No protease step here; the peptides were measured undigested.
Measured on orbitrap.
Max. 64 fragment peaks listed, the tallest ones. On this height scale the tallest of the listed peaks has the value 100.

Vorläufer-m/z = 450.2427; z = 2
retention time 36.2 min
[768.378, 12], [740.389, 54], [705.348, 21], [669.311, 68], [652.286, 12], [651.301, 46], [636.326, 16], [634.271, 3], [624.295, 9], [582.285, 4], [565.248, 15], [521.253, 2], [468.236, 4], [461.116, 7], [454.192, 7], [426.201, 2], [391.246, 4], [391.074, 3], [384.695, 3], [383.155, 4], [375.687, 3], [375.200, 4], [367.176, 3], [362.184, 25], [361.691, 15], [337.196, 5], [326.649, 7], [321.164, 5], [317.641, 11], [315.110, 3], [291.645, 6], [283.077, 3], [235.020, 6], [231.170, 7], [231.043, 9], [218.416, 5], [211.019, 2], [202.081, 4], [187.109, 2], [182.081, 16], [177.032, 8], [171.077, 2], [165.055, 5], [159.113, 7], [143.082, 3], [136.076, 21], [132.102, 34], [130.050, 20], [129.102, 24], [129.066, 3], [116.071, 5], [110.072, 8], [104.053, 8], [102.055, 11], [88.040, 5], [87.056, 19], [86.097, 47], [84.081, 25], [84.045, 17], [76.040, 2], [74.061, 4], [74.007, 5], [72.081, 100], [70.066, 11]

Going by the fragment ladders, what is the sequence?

Neutral precursor mass: 898.471 Da, from m/z 450.2427 at charge 2+.

b series, reading in from the N-terminus, initial value a proton (1.007):
b 337.196: +336.189 = residues not identified by this step
b 468.236: +131.040 = M
b 582.285: +114.049 = N
b 669.311: +87.026 = S
b 768.378: +99.067 = V
MH+ less water exceeds the last b ion by 113.09, corresponding to L/I

So far the sequence reads {336.189}MNSVL, with masses in place of the unread parts. Read L as L or I.

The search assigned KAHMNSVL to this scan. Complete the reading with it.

The gap of 336.189 is KAH, calculated 336.191.
Calculated mass 898.469 Da; observed 898.471 Da.

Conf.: 98%
Assigned peaks: 132.102 -> y1, 231.170 -> y2, 337.196 -> b3, 468.236 -> b4, 582.285 -> b5, 291.645 -> b5^2, 669.311 -> b6, 768.378 -> b7, 384.695 -> b7^2, 565.248 -> b5-17, 651.301 -> b6-18, 652.286 -> b6-17, 326.649 -> b6-17^2, 375.687 -> b7-18^2, 740.389 -> a7, 159.113 -> SV-28 internal, 187.109 -> SV internal, 202.081 -> NS internal, 72.081 -> imm V, 84.081 -> imm K-17, 86.097 -> imm L/I, 87.056 -> imm N, 104.053 -> imm M, 110.072 -> imm H